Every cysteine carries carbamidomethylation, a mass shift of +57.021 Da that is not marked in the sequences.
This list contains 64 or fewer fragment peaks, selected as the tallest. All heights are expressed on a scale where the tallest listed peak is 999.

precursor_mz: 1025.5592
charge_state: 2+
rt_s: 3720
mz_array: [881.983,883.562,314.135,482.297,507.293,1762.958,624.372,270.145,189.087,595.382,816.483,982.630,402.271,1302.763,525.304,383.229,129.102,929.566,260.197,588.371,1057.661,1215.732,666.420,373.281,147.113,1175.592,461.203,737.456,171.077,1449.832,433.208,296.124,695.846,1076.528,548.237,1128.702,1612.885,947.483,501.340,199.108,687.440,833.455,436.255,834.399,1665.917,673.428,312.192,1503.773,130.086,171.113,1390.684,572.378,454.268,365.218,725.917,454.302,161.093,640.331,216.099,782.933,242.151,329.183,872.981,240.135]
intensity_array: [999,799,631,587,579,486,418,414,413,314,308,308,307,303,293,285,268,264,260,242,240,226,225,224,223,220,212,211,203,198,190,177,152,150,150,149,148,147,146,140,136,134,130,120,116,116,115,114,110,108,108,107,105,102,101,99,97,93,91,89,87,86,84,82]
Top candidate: STVPTDFSSAKIEVSQLLK, secure, 99%
Modified residues: none
Formula: C91H152N22O31
Theoretical neutral mass: 2049.0994 Da
Bond coverage: 17 of 18
Observed mass: 2049.104 Da
Order taken from the database: S1-T2
Peak assignments:
881.98 y16 2+
314.14 int PTD
1762.96 y16
270.15 b3-H2O
189.09 b2
816.48 y7
1302.76 y12
129.10 y1-H2O
929.57 y8
260.20 y2
588.37 y5
1057.66 y9
1215.73 y11
373.28 y3
147.11 y1
461.20 int PTDF
171.08 b2-H2O
1449.83 y13
296.12 int PTD-H2O
548.24 int PTDFS
1128.70 y10
501.34 y4
199.11 int PT
687.44 y6
833.46 y15 2+
1665.92 y15
130.09 y1-NH3
171.11 int PT-CO
161.09 a2
216.10 int SQ
782.93 y14 2+
242.15 int QL
329.18 int SQL
872.98 y16-H2O 2+

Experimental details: Biological source: Homo sapiens. Experimental condition: clinical group: histologically normal; time: adult; material: natural killer cells; extract: basic reversed-phase peptide fractionation; method: basic reversed-phase fractionation, LTQ Orbitrap Elite; fraction: 20. Digestion was done with trypsin. Fragmentation method: HCD.